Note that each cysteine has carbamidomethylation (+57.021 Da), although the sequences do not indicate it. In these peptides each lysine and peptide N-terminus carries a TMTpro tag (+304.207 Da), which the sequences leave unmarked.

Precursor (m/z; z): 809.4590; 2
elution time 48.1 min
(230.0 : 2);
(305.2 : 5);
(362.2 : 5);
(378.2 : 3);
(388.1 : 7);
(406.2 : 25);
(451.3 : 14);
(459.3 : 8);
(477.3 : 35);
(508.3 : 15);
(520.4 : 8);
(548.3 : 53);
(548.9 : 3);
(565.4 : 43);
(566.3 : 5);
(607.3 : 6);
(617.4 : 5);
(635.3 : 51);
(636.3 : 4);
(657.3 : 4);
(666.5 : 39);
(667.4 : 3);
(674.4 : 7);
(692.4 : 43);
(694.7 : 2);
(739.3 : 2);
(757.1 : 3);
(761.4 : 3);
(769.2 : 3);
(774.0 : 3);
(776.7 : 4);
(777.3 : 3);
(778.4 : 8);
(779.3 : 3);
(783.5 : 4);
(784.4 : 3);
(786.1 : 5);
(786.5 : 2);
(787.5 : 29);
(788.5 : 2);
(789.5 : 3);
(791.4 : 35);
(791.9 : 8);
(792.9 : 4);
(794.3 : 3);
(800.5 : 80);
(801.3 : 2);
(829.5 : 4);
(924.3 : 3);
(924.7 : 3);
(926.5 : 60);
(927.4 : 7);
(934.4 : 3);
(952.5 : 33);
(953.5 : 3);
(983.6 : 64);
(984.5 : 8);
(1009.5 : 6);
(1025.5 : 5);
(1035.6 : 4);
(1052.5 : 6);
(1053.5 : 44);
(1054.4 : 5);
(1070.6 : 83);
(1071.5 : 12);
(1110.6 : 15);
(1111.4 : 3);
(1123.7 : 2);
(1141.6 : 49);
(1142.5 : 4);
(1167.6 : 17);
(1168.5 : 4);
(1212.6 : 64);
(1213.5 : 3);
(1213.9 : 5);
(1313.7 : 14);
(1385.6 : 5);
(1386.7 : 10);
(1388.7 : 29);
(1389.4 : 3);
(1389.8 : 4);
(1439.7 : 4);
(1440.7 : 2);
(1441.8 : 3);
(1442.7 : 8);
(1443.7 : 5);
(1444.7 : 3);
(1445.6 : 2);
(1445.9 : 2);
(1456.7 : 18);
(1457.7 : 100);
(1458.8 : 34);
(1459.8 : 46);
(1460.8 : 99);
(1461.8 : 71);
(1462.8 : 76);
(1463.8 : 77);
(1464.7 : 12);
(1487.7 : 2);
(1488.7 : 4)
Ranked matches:
- TAASGPYTGGK - 0.99
Modifications: only the fixed ones; Chemical formula: C59[13C]14H118N14[15N]4O22; Mass error: +0.9 ppm; Matched intensity: 53%; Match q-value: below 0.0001; Protein match: Ferric nitrobindin-like protein (KY5_3785c, A0A291QBG2); Residues: 121-131; Residues whose order the peaks leave open: none
Fragment annotation: 451.3 y1, 508.3 y2, 565.4 y3, 666.5 y4, 829.5 y5, 926.5 y6, 983.6 y7, 1070.6 y8, 1141.6 y9, 1212.6 y10, 406.2 b1, 477.3 b2, 548.3 b3, 635.3 b4, 692.4 b5, 789.5 b6, 952.5 b7, 1053.5 b8, 1110.6 b9, 1167.6 b10, 1052.5 y8-H2O, 1123.7 y9-H2O, 459.3 b2-H2O, 617.4 b4-H2O, 674.4 b5-H2O, 934.4 b7-H2O, 1035.6 b8-H2O, 378.2 a1, 520.4 a3, 761.4 a6, 800.5 precursor-H2O 2+, 566.3 y3 13C, 636.3 b4 13C, 667.4 y4 13C, 927.4 y6 13C, 953.5 b7 13C, 984.5 y7 13C, 1054.4 b8 13C, 1071.5 y8 13C, 1142.5 y9 13C, 1168.5 b10 13C, 1213.5 y10 13C

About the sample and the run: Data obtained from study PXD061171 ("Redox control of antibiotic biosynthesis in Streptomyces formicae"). Sample origin: Streptomyces formicae. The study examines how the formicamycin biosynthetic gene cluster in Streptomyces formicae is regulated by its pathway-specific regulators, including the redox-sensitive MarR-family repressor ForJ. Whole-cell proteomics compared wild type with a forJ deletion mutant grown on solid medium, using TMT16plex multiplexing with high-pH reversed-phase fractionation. The sample: material: whole-cell biomass; medium: SFM agar; time: 5 days growth. The protease used was trypsin. Instrument used: Orbitrap Eclipse. Fragmentation used: CID. Expect fragment mass errors of up to 0.5 m/z.